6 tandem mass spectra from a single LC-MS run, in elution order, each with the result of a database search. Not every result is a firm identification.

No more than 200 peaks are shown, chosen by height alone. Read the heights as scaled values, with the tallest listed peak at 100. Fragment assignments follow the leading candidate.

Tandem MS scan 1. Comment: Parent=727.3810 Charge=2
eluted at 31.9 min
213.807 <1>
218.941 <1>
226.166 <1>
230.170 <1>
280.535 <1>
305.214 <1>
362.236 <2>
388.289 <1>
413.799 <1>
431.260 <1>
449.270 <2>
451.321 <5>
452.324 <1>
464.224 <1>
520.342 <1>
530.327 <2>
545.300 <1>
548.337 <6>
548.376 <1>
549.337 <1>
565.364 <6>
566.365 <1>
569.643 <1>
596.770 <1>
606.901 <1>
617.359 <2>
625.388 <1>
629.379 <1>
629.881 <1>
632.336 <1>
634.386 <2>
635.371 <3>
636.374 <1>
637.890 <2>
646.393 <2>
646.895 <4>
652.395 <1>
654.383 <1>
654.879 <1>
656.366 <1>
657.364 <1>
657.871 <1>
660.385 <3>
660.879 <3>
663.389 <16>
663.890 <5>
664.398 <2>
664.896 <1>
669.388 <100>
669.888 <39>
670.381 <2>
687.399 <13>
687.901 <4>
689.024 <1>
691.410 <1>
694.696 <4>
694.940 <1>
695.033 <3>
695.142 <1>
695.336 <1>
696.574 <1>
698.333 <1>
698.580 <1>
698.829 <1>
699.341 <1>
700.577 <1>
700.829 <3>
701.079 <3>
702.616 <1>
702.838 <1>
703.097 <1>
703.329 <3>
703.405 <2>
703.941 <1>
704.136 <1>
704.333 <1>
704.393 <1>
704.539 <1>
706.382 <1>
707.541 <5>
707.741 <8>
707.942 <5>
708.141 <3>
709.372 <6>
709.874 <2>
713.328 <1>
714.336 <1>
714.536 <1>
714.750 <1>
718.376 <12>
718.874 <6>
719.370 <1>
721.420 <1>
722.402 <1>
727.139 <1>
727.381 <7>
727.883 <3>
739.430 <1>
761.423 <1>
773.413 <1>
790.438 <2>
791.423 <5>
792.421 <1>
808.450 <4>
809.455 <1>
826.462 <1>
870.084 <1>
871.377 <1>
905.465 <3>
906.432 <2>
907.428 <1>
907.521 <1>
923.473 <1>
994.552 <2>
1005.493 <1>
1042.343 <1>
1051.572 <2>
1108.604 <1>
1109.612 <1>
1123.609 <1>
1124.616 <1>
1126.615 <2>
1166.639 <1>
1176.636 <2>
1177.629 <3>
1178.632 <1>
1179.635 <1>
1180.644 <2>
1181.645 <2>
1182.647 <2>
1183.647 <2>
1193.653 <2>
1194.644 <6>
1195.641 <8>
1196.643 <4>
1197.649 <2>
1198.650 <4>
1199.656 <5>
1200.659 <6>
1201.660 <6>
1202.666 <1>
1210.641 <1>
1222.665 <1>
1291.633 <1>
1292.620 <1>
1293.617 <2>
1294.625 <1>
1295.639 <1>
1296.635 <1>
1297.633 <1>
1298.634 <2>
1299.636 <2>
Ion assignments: y1 +K[+304.2071] at 451.321; y2 +N at 565.364; y3 +S at 652.395; y4 +S at 739.430; y5 +S[+79.9663] at 906.432; y6 +V at 1005.493; b1 +[+304.2071]-G at 362.236; b2 +S at 449.270; b3 +V at 548.337; y3-H2O at 634.386; y3-NH3 at 635.371; y4-H2O at 721.420; y4-NH3 at 722.402; y5-H3PO4 at 808.450; y6-H3PO4 at 907.521; y7-H3PO4 at 994.552; b2-H2O at 431.260; b3-H2O at 530.327; b4-H3PO4 at 617.359; b5-H3PO4 at 704.393; b6-H3PO4 at 791.423; b7-H3PO4 at 905.465; a3 at 520.342; precursor-H2O++ at 718.376; precursor++ at 727.381; whole tag at 305.214; y1 iso1 at 452.324; b3 iso1 at 549.337; y2 iso1 at 566.365; y3-NH3 iso1 at 636.374; precursor-H2O++ iso1 at 718.874; precursor-H2O++ iso2 at 719.370; precursor++ iso1 at 727.883; b6-H3PO4 iso1 at 792.421; y5-H3PO4 iso1 at 809.455; y5 iso1 at 907.428
Best match: [+304.2071]-GSVS[+79.9663]SSNK[+304.2071], 75%; or [+304.2071]-GSVSS[+79.9663]SNK[+304.2071], 20%
Too few site-determining ions to place the modification firmly.

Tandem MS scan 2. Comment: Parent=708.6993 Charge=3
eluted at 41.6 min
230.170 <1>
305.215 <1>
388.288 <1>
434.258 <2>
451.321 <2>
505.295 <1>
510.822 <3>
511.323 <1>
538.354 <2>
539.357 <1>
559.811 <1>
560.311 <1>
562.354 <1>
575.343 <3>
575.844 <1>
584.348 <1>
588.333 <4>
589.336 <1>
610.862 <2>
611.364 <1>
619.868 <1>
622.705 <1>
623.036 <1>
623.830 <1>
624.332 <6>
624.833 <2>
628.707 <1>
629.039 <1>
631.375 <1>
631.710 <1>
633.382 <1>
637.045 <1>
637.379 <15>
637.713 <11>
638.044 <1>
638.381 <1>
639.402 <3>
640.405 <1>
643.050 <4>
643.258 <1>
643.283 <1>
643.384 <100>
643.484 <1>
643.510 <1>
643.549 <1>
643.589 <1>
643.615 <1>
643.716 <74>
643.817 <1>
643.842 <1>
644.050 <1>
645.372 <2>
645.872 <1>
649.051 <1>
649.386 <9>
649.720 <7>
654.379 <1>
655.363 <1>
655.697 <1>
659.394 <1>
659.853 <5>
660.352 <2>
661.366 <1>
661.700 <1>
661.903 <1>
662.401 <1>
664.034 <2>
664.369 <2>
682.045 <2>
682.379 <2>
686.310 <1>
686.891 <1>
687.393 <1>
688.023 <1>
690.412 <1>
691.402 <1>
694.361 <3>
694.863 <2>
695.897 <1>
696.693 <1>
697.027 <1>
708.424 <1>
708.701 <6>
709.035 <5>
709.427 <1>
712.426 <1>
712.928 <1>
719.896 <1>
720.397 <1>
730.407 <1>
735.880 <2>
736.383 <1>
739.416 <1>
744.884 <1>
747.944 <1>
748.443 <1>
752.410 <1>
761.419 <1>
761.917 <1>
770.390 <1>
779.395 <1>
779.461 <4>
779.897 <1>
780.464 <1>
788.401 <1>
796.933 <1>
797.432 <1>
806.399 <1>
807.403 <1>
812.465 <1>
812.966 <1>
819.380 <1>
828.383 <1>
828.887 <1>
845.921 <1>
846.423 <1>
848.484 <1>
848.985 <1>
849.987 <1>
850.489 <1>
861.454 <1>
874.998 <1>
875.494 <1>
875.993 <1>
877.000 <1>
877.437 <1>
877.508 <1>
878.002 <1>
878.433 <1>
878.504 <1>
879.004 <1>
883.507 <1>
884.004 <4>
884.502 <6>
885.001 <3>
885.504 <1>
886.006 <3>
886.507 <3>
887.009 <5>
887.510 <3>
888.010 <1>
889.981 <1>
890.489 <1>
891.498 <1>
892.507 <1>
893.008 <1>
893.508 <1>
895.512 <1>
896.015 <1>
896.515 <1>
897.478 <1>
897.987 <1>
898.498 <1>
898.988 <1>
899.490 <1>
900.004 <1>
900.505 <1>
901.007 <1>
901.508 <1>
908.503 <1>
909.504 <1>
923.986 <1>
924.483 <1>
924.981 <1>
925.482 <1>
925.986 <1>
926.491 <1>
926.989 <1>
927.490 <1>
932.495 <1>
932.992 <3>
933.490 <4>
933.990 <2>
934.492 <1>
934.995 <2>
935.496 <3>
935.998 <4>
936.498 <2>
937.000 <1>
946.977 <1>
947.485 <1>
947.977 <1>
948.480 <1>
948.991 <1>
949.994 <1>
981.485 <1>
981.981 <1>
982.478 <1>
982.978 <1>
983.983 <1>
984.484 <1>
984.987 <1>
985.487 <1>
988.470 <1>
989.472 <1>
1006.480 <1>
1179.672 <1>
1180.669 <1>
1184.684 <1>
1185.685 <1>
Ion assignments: y1 +K[+304.2071] at 451.321; y2 +S at 538.354; y3 +T at 639.402; y4 +S[+79.9663] at 806.399; y5 +A at 877.437; y6 +E at 1006.480; y7++ +K[+304.2071] at 719.896; y9++ +AT[+79.9663] at 845.921; b1 +[+304.2071]-E at 434.258; b2 +A at 505.295; b3 +T[+79.9663] at 686.310; b4++ +K[+304.2071] at 559.811; b5++ +E at 624.332; b6++ +A at 659.853; y5-H3PO4 at 779.461; y6-H3PO4 at 908.503; y6-H2O at 988.470; y8-H3PO4++ at 761.419; y9-H3PO4++ at 796.933; b3-H3PO4 at 588.333; b4-H3PO4++ at 510.822; b5-H3PO4++ at 575.343; b6-H3PO4++ at 610.862; b7-H3PO4++ at 694.361; b8-H3PO4++ at 744.884; b9-H2O++ at 828.383; precursor+++ at 708.701; whole tag at 305.215; b4-H3PO4++ iso1 at 511.323; y2 iso1 at 539.357; b4++ iso1 at 560.311; b5-H3PO4++ iso1 at 575.844; b3-H3PO4 iso1 at 589.336; b6-H3PO4++ iso1 at 611.364; b5++ iso1 at 624.833; y3 iso1 at 640.405; b6++ iso1 at 660.352; b7-H3PO4++ iso1 at 694.863; precursor+++ iso1 at 709.035; y7++ iso1 at 720.397; y8-H3PO4++ iso1 at 761.917; y5-H3PO4 iso1 at 780.464; y9-H3PO4++ iso1 at 797.432; y4 iso1 at 807.403; b9-H2O++ iso1 at 828.887; y9++ iso1 at 846.423; y5 iso1 at 878.433; y6-H3PO4 iso1 at 909.504; y6-H2O iso1 at 989.472
Best match: [+304.2071]-EAT[+79.9663]K[+304.2071]EAS[+79.9663]TSK[+304.2071], 98%
Elemental formula: C66[13C]21H151N15[15N]6O34P2
Theoretical neutral mass: 2123.0734 Da
Bonds covered: 9 of 9

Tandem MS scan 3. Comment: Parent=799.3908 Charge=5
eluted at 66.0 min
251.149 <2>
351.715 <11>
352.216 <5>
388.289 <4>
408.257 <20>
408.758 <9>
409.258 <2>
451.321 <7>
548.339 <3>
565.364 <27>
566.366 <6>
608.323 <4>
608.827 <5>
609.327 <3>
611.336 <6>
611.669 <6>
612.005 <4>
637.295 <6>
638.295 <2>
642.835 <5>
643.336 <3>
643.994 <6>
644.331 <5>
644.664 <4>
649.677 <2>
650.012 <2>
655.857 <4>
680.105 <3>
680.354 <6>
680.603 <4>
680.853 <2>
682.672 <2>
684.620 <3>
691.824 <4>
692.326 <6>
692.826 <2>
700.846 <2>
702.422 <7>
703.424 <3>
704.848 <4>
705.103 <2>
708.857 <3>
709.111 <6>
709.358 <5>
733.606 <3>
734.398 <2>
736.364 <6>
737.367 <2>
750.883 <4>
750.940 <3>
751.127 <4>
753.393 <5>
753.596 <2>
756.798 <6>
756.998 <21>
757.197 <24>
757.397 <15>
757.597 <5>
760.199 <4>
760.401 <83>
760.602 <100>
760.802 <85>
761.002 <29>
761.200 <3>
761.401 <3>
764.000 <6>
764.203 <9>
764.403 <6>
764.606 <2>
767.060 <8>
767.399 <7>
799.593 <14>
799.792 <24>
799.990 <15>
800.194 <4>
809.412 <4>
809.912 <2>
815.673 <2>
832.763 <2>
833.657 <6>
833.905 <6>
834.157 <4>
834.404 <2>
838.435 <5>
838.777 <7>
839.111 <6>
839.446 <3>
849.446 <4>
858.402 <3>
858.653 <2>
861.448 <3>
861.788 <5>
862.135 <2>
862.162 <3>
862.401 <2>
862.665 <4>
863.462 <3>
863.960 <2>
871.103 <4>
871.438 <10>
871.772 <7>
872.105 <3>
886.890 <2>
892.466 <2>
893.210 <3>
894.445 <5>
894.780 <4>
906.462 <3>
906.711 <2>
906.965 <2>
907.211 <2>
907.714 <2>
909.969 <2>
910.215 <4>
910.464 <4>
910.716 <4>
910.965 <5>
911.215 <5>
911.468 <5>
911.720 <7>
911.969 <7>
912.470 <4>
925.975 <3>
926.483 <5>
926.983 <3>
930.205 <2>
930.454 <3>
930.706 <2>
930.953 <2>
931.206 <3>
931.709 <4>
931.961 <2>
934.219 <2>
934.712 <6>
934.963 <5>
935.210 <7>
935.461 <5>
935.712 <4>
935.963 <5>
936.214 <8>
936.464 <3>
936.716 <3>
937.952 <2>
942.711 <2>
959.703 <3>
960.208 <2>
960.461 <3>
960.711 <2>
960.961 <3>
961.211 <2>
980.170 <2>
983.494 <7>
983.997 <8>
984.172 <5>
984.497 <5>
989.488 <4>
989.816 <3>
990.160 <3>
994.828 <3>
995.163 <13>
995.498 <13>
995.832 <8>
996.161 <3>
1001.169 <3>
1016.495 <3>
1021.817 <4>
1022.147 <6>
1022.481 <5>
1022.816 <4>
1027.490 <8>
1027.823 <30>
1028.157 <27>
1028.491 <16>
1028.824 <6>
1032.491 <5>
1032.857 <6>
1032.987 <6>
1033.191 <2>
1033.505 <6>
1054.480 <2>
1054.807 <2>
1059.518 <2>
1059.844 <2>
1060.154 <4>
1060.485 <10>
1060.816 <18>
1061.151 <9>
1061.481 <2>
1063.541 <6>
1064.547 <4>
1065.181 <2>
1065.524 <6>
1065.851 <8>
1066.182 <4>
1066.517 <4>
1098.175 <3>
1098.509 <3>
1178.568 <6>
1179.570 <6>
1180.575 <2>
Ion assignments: y1 +K[+304.2071] at 451.321; y2 +N at 565.364; y3 +H at 702.422; y3++ at 351.715; y4++ +I at 408.257; y8++ at 608.323; y9++ +S[+79.9663] at 691.824; y11+++ +K[+304.2071]D at 643.994; b3 +[+304.2071]-C[+57.0215]GD at 637.295; b4 +V at 736.364; b5 +I at 849.446; b7 +VD at 1063.541; b8 +D at 1178.568; b13++ at 1032.491; b14+++ +K[+304.2071] at 832.763; b15+++ +D at 871.103; b20+++ at 1060.154; y2-NH3 at 548.339; y9-H3PO4++ at 642.835; b12-H3PO4++ at 925.975; b13-H3PO4++ at 983.494; y3++ iso1 at 352.216; y4++ iso1 at 408.758; y4++ iso2 at 409.258; y2 iso1 at 566.366; y8++ iso1 at 608.827; y8++ iso2 at 609.327; b3 iso1 at 638.295; y9-H3PO4++ iso1 at 643.336; y11+++ iso1 at 644.331; y11+++ iso2 at 644.664; y9++ iso1 at 692.326; y9++ iso2 at 692.826; y3 iso1 at 703.424; b4 iso1 at 737.367; b15+++ iso1 at 871.438; b15+++ iso2 at 871.772; b15+++ iso3 at 872.105; b12-H3PO4++ iso1 at 926.483; b12-H3PO4++ iso2 at 926.983; b13-H3PO4++ iso1 at 983.997; b13-H3PO4++ iso2 at 984.497; b13++ iso1 at 1032.987; b20+++ iso1 at 1060.485; b20+++ iso2 at 1060.816; b20+++ iso3 at 1061.151; b7 iso1 at 1064.547; b8 iso1 at 1179.570; b8 iso2 at 1180.575
Best match: [+304.2071]-C[+57.0215]GDVIVDDK[+304.2071]NGS[+79.9663]DK[+304.2071]DS[+79.9663]GNNDIHNK[+304.2071], 99%
Elemental formula: C135[13C]28H268N38[15N]8O62P2S
Theoretical neutral mass: 3991.9130 Da
Bonds covered: 13 of 23

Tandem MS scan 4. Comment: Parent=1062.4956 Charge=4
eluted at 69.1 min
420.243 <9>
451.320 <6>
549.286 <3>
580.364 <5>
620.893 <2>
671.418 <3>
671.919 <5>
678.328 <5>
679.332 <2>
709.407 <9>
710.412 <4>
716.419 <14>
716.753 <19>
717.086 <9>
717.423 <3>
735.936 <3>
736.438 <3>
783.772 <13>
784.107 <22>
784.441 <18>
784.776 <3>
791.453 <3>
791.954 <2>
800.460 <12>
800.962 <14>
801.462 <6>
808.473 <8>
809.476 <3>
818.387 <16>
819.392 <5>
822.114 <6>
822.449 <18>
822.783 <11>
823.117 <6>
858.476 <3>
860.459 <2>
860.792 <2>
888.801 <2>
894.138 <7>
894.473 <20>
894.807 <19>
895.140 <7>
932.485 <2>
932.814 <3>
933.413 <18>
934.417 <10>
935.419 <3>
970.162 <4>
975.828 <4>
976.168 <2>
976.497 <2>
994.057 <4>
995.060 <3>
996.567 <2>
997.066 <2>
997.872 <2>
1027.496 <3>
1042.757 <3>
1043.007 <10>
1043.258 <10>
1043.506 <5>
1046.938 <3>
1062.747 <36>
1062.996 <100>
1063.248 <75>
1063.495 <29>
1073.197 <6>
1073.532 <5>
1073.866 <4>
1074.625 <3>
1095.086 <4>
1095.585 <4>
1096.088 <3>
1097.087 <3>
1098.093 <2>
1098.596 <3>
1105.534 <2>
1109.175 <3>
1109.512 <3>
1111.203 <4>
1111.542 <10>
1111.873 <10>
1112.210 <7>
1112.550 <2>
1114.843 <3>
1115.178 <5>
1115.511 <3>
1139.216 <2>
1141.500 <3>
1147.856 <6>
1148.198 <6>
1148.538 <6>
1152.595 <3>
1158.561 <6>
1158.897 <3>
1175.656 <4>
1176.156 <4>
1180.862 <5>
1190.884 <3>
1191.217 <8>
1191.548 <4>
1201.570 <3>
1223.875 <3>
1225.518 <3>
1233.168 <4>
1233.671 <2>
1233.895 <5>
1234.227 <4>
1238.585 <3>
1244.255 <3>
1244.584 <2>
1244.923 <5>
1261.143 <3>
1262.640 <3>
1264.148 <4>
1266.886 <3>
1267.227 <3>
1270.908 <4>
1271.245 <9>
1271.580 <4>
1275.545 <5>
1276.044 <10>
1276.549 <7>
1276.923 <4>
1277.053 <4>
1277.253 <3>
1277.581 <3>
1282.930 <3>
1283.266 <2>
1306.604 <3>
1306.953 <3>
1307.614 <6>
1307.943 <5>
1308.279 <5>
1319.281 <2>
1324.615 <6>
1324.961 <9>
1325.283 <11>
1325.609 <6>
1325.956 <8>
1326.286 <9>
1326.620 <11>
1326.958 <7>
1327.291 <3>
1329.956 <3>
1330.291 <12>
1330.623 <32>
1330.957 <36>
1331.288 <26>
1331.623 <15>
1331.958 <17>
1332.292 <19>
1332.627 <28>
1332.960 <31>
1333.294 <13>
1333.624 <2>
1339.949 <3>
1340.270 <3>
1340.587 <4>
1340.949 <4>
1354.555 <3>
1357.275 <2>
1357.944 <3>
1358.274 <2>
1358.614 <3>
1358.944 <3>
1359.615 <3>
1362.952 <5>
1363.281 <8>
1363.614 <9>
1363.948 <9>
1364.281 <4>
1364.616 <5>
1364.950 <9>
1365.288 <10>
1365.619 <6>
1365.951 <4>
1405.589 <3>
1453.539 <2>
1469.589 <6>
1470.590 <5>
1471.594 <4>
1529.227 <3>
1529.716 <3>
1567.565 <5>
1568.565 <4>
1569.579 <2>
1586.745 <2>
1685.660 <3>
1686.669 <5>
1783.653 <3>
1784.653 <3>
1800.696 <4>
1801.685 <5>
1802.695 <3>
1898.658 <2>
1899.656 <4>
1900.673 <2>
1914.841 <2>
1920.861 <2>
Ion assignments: y1 +K[+304.2071] at 451.320; y2 +E at 580.364; y3 +E at 709.407; y4 +V at 808.473; y5++ +K[+304.2071] at 620.893; y6++ +T at 671.418; y7++ +E at 735.936; y8++ +E at 800.460; y10+++ +K[+304.2071]D at 716.419; y12+++ +SD at 783.772; y13+++ +D at 822.114; y14+++ +D at 860.459; y15+++ +T at 894.138; y16+++ +D at 932.485; y20+++ at 1111.203; b1 +[+304.2071]-D at 420.243; b2 +E at 549.286; b3 +E at 678.328; b10 at 1567.565; b12 +TD at 1783.653; b13 +D at 1898.658; y4-NH3 at 791.453; b5-H3PO4 at 818.387; b6-H3PO4 at 933.413; b8-H3PO4 at 1225.518; b9-H3PO4 at 1354.555; b10-H3PO4 at 1469.589; b12-H3PO4 at 1685.660; b13-H3PO4 at 1800.696; b17-H3PO4++ at 1275.545; y6++ iso1 at 671.919; b3 iso1 at 679.332; y3 iso1 at 710.412; y10+++ iso1 at 716.753; y10+++ iso2 at 717.086; y10+++ iso3 at 717.423; y7++ iso1 at 736.438; y12+++ iso1 at 784.107; y12+++ iso2 at 784.441; y12+++ iso3 at 784.776; y8++ iso1 at 800.962; y8++ iso2 at 801.462; y4 iso1 at 809.476; b5-H3PO4 iso1 at 819.392; y14+++ iso1 at 860.792; y15+++ iso1 at 894.473; y15+++ iso2 at 894.807; y15+++ iso3 at 895.140; y16+++ iso1 at 932.814; b6-H3PO4 iso1 at 934.417; b6-H3PO4 iso2 at 935.419; y20+++ iso1 at 1111.542; y20+++ iso2 at 1111.873; y20+++ iso3 at 1112.210; b17-H3PO4++ iso1 at 1276.044; b17-H3PO4++ iso2 at 1276.549; b17-H3PO4++ iso3 at 1277.053; b10-H3PO4 iso1 at 1470.590; b10-H3PO4 iso2 at 1471.594; b10 iso1 at 1568.565; b10 iso2 at 1569.579; b12-H3PO4 iso1 at 1686.669; b12 iso1 at 1784.653; b13-H3PO4 iso1 at 1801.685; b13-H3PO4 iso2 at 1802.695; b13 iso1 at 1899.656; b13 iso2 at 1900.673
Best match: [+304.2071]-DEEGT[+79.9663]DYEEDTDDSDK[+304.2071]DEETK[+304.2071]VEEK[+304.2071], 98%
Elemental formula: C149[13C]28H277N32[15N]8O76P
Theoretical neutral mass: 4245.9480 Da
Bonds covered: 18 of 24

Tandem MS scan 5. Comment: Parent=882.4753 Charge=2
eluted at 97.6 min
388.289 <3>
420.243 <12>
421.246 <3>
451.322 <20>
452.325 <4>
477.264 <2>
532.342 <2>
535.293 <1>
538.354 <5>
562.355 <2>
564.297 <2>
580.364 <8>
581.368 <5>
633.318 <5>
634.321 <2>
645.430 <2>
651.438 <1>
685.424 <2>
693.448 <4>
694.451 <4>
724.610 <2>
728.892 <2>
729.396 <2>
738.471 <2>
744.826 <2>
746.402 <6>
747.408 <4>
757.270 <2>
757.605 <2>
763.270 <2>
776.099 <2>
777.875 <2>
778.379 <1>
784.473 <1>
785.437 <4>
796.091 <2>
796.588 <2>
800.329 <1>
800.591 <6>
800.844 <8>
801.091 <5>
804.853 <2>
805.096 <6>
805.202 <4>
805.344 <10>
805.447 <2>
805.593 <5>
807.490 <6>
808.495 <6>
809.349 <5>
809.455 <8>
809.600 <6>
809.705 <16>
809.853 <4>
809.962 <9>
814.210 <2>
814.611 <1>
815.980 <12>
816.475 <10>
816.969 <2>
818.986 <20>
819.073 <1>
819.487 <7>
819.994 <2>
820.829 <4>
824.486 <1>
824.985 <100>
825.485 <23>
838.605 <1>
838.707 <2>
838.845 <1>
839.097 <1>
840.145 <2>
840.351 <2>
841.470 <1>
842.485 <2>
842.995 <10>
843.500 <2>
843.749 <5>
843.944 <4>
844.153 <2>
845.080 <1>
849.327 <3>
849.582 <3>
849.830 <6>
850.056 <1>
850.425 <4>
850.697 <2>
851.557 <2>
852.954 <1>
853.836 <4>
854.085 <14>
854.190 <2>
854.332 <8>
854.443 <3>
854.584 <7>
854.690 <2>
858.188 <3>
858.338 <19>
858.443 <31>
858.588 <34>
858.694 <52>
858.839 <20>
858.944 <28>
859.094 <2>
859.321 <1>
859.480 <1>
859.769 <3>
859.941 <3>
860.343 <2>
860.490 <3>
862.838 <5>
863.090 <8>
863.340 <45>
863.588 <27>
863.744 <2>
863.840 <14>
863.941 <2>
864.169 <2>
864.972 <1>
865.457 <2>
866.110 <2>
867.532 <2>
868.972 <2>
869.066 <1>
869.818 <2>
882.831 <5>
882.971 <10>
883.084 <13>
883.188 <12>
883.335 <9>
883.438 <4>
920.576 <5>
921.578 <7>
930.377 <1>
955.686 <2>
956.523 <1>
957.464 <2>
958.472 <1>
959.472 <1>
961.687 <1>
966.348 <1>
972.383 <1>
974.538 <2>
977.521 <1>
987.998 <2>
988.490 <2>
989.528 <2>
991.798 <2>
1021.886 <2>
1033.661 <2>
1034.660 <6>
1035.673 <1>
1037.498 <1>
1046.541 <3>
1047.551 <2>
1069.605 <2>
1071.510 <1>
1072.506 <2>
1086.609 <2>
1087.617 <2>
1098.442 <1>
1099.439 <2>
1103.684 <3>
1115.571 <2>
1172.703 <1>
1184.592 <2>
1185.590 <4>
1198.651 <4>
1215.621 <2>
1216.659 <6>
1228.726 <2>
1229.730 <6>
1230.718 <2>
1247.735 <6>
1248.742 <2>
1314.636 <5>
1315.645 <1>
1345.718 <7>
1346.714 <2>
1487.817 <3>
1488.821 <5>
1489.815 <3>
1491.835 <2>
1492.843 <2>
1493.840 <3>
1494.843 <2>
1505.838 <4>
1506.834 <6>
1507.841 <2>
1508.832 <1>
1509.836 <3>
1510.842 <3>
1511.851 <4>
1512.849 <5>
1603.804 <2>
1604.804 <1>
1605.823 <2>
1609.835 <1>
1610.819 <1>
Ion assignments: y1 +K[+304.2071] at 451.322; y2 +E at 580.364; y3 +I at 693.448; y4 +N at 807.490; y5 +L at 920.576; y6 +I at 1033.661; b1 +[+304.2071]-D at 420.243; b2 +G at 477.264; b3 +S at 564.297; b6 +S[+79.9663]IL at 957.464; b7 +N at 1071.510; b8 +I at 1184.592; y2-H2O at 562.355; b4-H3PO4 at 633.318; b5-H3PO4 at 746.402; b6-H3PO4 at 859.480; b8-H3PO4 at 1086.609; b1 iso1 at 421.246; y1 iso1 at 452.325; y2 iso1 at 581.368; b4-H3PO4 iso1 at 634.321; b5-H3PO4 iso1 at 747.408; y4 iso1 at 808.495; b6 iso1 at 958.472; b6 iso2 at 959.472
Best match: [+304.2071]-DGSS[+79.9663]ILNIEK[+304.2071], 90%
Elemental formula: C61[13C]14H129N14[15N]4O27P
Theoretical neutral mass: 1762.9363 Da
Bonds covered: 9 of 9

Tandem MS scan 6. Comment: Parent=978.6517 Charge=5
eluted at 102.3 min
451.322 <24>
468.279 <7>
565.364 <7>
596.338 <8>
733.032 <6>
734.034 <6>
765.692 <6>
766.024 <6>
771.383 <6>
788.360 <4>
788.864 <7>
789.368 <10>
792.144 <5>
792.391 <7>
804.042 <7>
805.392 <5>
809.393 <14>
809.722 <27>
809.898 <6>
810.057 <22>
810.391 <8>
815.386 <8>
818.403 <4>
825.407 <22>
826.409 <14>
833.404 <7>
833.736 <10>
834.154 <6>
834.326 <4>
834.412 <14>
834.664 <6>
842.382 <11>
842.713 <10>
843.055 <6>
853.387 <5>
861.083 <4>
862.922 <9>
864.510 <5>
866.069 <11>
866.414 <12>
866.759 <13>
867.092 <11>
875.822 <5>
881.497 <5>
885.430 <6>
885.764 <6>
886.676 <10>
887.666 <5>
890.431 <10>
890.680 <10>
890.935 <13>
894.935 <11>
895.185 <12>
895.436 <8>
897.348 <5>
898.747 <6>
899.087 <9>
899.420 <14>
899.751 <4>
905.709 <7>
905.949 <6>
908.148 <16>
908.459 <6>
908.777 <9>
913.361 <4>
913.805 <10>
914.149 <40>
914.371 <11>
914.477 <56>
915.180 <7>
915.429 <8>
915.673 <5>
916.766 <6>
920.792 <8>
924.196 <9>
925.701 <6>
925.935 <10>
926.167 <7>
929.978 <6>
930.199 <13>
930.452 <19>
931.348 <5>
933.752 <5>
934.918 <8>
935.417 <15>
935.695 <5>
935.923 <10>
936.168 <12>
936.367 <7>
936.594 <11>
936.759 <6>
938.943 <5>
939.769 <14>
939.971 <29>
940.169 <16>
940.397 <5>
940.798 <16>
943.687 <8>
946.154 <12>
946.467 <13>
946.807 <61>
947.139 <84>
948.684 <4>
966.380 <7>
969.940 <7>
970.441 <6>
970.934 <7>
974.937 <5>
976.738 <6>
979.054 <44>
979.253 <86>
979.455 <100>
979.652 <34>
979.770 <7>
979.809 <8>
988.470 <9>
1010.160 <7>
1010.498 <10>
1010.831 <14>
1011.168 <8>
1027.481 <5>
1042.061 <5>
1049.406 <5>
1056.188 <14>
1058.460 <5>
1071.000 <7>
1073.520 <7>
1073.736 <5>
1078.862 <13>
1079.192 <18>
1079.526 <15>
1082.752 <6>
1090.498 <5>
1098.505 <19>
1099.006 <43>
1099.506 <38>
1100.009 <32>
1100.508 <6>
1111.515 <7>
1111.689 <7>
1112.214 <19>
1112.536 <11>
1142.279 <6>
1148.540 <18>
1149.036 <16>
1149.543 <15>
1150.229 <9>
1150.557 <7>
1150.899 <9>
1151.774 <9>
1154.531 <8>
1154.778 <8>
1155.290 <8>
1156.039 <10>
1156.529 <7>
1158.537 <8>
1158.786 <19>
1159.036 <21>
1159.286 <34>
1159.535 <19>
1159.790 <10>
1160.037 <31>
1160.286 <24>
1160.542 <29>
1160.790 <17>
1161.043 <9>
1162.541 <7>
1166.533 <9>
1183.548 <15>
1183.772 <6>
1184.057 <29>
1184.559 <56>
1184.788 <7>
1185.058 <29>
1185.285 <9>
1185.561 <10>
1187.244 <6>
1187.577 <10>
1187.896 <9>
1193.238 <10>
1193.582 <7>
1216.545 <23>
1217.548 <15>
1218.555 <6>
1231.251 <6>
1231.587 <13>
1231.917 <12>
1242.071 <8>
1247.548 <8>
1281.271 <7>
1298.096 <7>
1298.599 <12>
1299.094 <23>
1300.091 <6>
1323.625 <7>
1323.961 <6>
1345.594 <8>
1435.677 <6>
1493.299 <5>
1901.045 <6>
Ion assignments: y8 at 1073.520; y12++ at 788.360; y15++ +AYE at 969.940; y18++ +GSI at 1098.505; y20++ +AV at 1183.548; y20+++ at 789.368; b1 +[+304.2071]-Y at 468.279; b2 +Q at 596.338; b4 +ND at 825.407; b7 +EFD at 1216.545; b8 +E at 1345.594; b13+++ at 765.692; b16++ +NDA at 1298.096; b17+++ +V at 898.747; b13+++ iso1 at 766.024; y12++ iso1 at 788.864; b4 iso1 at 826.409; b17+++ iso1 at 899.087; b17+++ iso2 at 899.420; b17+++ iso3 at 899.751; y15++ iso1 at 970.441; y18++ iso1 at 1099.006; y18++ iso2 at 1099.506; y18++ iso3 at 1100.009; y20++ iso1 at 1184.057; y20++ iso2 at 1184.559; y20++ iso3 at 1185.058; b7 iso1 at 1217.548; b7 iso2 at 1218.555; b16++ iso1 at 1298.599; b16++ iso2 at 1299.094
Best match: [+304.2071]-YQNDEFDENVS[+79.9663]HK[+304.2071]NDAVGSIAYEMEQNEINEQERR, 85%; or anything else, 15%
Elemental formula: C190[13C]14H313N54[15N]4O77PS
Theoretical neutral mass: 4888.2169 Da
Bonds covered: 12 of 34

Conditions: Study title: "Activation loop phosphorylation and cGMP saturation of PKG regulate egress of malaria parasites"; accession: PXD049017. Species sampled: Plasmodium falciparum 3D7. Sample conditions: strain: 3D7; material: schizonts; treatment: compound 2 for 2 h then washout for 15 min; extract: phosphopeptides (SMOAC TiO2 and Fe-NTA), high pH reversed-phase fraction; tmt mix: PKG-GFP control, pkg T695A and pkg T695E lines (rapamycin treated), 3 biological x 2 technical replicates; fraction: 4. Digested with trypsin. The mass spectrometer used was Orbitrap Eclipse, with CID as the fragmentation method.